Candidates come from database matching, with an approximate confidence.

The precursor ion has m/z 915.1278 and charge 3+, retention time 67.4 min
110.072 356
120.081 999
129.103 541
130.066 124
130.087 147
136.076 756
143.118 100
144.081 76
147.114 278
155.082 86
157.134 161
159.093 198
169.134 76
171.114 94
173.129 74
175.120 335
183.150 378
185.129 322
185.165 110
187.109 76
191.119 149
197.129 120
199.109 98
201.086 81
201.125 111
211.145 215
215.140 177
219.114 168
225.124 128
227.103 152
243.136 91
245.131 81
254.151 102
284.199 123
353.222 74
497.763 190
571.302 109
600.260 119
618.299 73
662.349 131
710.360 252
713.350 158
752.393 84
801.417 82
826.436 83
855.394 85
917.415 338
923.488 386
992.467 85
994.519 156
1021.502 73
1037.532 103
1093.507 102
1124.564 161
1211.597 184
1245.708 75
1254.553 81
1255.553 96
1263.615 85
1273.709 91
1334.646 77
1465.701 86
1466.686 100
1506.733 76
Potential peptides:
* IAVFSQHHVDGLDLSSNPLLYMMR	high
Modifications: none
Molecular formula: C122H191N33O35S2
Monoisotopic mass: 2742.3622 Da
Precursor mass error: -0.2 ppm
Backbone bonds with an ion: 10 of 23
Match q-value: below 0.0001
Measured neutral mass: 2742.362 Da
Order not fixed by the main ion series: I1-A2, F4-D13, L20-M23
Peak labels:
110.072 356 H immonium
120.081 999 F immonium
129.103 541 ?
130.066 124 ?
130.087 147 ?
136.076 756 Y immonium
143.118 100 AV-CO internal
144.081 76 ?
147.114 278 ?
155.082 86 ?
157.134 161 a2
159.093 198 ?
169.134 76 ?
171.114 94 AV internal
173.129 74 LS-CO internal
175.120 335 y1
183.150 378 PL-CO internal
185.129 322 b2
185.165 110 ?
187.109 76 ?
191.119 149 ?
197.129 120 ?
199.109 98 ?
201.086 81 ?
201.125 111 LS internal
211.145 215 PL internal
215.140 177 ?
219.114 168 ?
225.124 128 ?
227.103 152 ?
243.136 91 ?
245.131 81 ?
254.151 102 ?
284.199 123 b3
353.222 74 ?
497.763 190 ?
571.302 109 ?
600.260 119 ?
618.299 73 ?
662.349 131 ?
710.360 252 b13++
713.350 158 y5
752.393 84 ?
801.417 82 b15-H2O++
826.436 83 y6
855.394 85 ?
917.415 338 ?
923.488 386 y7
992.467 85 ?
994.519 156 ?
1021.502 73 ?
1037.532 103 y8
1093.507 102 ?
1124.564 161 y9
1211.597 184 y10
1245.708 75 ?
1254.553 81 ?
1255.553 96 ?
1263.615 85 ?
1273.709 91 ?
1334.646 77 ?
1465.701 86 ?
1466.686 100 ?
1506.733 76 ?

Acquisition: Protein digestion was performed with trypsin. For these spectra the fragmentation method was HCD.